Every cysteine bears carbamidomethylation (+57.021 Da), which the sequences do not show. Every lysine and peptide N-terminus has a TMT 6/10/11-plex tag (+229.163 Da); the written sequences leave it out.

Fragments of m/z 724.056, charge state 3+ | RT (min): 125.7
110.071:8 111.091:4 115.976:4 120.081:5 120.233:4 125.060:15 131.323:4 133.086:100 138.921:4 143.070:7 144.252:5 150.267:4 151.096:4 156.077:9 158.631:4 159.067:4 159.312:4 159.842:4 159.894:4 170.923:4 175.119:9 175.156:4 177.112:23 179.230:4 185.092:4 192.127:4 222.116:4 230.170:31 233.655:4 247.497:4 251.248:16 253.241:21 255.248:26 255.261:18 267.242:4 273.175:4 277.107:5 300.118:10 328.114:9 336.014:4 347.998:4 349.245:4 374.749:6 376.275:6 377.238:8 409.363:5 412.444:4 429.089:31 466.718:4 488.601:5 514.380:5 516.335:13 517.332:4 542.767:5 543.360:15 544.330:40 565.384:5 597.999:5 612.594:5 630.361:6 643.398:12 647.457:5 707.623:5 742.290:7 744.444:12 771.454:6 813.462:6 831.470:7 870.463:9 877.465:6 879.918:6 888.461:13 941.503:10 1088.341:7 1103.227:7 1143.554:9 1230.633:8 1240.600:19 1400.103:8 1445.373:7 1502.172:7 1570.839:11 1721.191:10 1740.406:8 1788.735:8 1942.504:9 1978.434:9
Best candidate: GTGVVTSVPSDAPDDIAALR
Estimated probability: 0.99
Formula: C90[13C]4H157N24[15N]O33 | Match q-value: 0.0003 | Protein: Leucine--tRNA ligase, cytoplasmic (A0A3Q2D199) | Neutral mass: 2169.146 Da | Order not shown by the fragments: G1-V4, S10-D11, P13-D15, I16-L19
Peak identities: 175.119 -> y1 | 230.170 -> intact tag | 516.335 -> a4 | 543.360 -> y5 | 544.330 -> b4 | 643.398 -> b5 | 744.444 -> b6 | 813.462 -> b7-H2O | 831.470 -> b7 | 870.463 -> y8 | 941.503 -> y9 | 1143.554 -> y11 | 1240.600 -> y12

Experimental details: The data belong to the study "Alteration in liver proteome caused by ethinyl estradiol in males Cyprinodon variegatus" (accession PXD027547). The sample was obtained from Cyprinodon variegatus. Experimental condition: run type: fraction series; material: liver; sex: male; TMT mix: 5 ethinyl estradiol 100 ng/L pools and 5 solvent control (DMSO) pools; time: 7 days exposure. The digest was prepared with trypsin. Measurements were performed with LTQ Orbitrap Elite as the instrument.